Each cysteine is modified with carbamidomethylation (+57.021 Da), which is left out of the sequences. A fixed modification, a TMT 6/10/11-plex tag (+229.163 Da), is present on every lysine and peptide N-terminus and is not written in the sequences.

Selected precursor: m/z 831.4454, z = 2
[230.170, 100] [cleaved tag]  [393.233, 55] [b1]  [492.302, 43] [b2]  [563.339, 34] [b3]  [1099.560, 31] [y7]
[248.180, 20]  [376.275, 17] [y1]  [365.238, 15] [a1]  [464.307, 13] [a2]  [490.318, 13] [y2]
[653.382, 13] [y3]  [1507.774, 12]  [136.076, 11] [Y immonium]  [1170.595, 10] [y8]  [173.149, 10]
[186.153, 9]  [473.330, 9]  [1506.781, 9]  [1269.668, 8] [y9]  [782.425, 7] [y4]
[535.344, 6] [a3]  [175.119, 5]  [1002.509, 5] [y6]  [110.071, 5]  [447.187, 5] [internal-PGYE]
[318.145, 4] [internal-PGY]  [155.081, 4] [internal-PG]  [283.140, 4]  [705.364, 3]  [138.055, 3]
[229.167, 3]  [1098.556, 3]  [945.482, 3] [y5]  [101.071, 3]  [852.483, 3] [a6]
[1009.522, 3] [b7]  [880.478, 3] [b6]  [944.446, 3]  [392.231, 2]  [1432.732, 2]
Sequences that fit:
1) YVAPGYEYNK, very strong, 99%
Modified residues: only the fixed ones
Precursor mass error: -6.3 ppm
Intensity explained: 79%
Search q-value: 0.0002
Order not fixed by the main ion series: none

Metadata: Digested with trypsin. Setup: Q Exactive, HCD.